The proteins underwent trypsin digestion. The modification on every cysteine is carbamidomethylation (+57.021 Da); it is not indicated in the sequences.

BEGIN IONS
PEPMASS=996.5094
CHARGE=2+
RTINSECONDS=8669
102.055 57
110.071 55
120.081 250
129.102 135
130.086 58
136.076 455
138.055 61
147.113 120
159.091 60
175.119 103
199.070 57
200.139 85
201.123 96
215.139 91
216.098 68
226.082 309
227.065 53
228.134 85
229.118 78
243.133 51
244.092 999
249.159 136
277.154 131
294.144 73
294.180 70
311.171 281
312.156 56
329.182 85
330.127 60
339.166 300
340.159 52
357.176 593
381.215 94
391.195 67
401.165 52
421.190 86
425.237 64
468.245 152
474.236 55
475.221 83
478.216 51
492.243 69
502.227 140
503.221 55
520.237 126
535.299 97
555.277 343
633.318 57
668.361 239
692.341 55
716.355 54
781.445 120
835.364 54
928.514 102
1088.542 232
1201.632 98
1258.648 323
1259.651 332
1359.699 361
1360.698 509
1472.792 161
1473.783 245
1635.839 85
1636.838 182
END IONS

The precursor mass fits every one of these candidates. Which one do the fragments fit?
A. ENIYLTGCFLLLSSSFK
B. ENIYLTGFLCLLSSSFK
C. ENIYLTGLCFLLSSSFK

C (ENIYLTGLCFLLSSSFK). Matched b and y ion counts: 16 for A, 16 for B and 18 for C.

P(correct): 0.99
Annotated peaks:
102.06	a(1)
120.08	imm F
129.10	y(1)-H2O
130.09	y(1)-NH3
136.08	imm Y
147.11	y(1)
200.14	int(NI-CO)
201.12	int(LS)
215.14	int(LT)
216.10	a(2)
226.08	b(2)-H2O
227.07	b(2)-NH3
228.13	int(NI)
244.09	b(2)
277.15	y(2)-NH3
294.18	y(2)
329.18	a(3)
339.17	b(3)-H2O
357.18	b(3)
381.22	y(3)
391.20	int(NIY)
421.19	int(LCF)
468.25	y(4)
492.24	a(4)
502.23	b(4)-H2O
520.24	b(4)
555.28	y(5)
633.32	b(5)
668.36	y(6)
716.36	b(6)-H2O
781.45	y(7)
928.51	y(8)
1088.54	y(9)
1201.63	y(10)
1258.65	y(11)
1259.65	y(11) isotope
1359.70	y(12)
1360.70	y(12) isotope
1472.79	y(13)
1473.78	y(13) isotope
1635.84	y(14)